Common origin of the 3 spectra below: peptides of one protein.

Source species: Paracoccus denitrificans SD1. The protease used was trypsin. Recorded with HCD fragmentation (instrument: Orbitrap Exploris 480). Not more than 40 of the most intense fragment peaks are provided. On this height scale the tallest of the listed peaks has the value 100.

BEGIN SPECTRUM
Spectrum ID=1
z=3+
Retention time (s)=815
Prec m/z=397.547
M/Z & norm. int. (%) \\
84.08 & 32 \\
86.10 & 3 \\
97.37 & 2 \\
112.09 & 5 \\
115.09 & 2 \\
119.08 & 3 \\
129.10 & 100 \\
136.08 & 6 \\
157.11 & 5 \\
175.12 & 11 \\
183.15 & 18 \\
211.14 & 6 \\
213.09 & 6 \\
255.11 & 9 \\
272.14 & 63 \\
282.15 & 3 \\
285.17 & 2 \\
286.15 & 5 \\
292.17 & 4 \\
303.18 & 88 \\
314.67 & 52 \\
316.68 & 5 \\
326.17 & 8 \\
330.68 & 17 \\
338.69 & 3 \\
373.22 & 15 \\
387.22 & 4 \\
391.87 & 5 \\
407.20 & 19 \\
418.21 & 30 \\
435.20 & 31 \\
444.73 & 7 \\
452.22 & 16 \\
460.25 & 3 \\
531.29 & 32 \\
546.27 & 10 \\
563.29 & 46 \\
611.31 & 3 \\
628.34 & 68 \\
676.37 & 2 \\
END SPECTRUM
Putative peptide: RDYKPLDQR
Assignment confidence: 0.99
Assignments:
84.08 K-NH3 immonium
86.10 L/I immonium
112.09 R-NH3 immonium
136.08 Y immonium
157.11 y1-H2O+
175.12 y1+
183.15 PL-CO internal
211.14 PL internal
255.11 b2-NH3+
272.14 b2+
282.15 b4++
285.17 y2-H2O+
286.15 y2-NH3+
292.17 YK internal
303.18 y2+
314.67 y5++
326.17 PLD internal
330.68 b5++
387.22 b6++
391.87 parent-NH3+++
407.20 a3+
418.21 y3+
435.20 b3+
444.73 b7++
460.25 y7++
531.29 y4+
546.27 b4-NH3+
563.29 b4+
611.31 y5-NH3+
628.34 y5+

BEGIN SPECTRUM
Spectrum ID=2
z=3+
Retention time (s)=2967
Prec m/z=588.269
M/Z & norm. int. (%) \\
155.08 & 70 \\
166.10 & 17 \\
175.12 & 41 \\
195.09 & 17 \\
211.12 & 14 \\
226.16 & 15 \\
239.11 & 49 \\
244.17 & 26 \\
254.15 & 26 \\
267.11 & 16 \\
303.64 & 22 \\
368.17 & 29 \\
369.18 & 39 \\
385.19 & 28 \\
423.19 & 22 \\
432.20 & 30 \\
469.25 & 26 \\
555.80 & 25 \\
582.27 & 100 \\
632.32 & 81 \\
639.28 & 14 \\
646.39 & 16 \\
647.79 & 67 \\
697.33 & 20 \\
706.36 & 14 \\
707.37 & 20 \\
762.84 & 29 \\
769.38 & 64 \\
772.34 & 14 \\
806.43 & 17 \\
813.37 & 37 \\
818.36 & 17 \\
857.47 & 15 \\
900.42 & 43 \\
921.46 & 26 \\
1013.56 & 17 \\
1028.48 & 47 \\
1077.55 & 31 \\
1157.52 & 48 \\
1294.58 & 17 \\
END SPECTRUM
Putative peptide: HTMVHEQMHYFFR
Assignment confidence: 0.99
Assignments:
175.12 y1+
211.12 a2+
239.11 b2+
267.11 HE internal
303.64 b5++
368.17 b6++
385.19 y5++
423.19 b7-H2O++
432.20 b7++
469.25 y3+
582.27 parent-H2O+++
632.32 y4+
639.28 y9-NH3++
647.79 y9++
697.33 y10++
762.84 y11++
769.38 y5+
813.37 y12++
900.42 y6+
1028.48 y7+
1157.52 y8+
1294.58 y9+

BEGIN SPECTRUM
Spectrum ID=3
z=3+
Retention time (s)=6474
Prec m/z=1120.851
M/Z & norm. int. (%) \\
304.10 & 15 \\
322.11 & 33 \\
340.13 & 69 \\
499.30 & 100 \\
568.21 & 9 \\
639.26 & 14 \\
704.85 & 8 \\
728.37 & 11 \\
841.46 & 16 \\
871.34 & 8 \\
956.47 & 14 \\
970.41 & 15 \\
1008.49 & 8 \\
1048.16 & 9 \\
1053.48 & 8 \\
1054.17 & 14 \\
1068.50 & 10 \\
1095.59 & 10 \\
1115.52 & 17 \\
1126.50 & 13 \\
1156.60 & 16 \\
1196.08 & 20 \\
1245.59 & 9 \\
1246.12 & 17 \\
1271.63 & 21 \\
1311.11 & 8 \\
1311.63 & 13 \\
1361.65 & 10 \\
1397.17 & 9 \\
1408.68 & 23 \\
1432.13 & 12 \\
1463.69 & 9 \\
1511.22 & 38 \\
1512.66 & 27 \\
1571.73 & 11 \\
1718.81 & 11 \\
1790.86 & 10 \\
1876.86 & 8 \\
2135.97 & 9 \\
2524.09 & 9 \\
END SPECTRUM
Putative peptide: DSHPMATMVGVVGAMSAFYHDSIDINDPVQR
Assignment confidence: 0.99
Assignments:
322.11 b3-H2O+
340.13 b3+
499.30 y4+
568.21 b5+
639.26 b6+
704.85 y12++
728.37 y6+
841.46 y7+
871.34 b8+
956.47 y8+
970.41 b9+
1068.50 y19++
1126.50 b11+
1156.60 y10+
1196.08 y22++
1245.59 y23++
1271.63 y11+
1311.11 y24++
1361.65 y25++
1397.17 y26++
1408.68 y12+
1511.22 y28++
1571.73 y13+
1718.81 y14+
1876.86 y16+
2135.97 y19+

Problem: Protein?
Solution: Citrate synthase (Pden_3716, A1B8D9).

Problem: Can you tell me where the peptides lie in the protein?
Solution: HTMVHEQMHYFFR (112-124), DSHPMATMVGVVGAMSAFYHDSIDINDPVQR (129-159), RDYKPLDQR (422-430).

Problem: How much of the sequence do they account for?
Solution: Of 430 residues, they cover 53 (12%).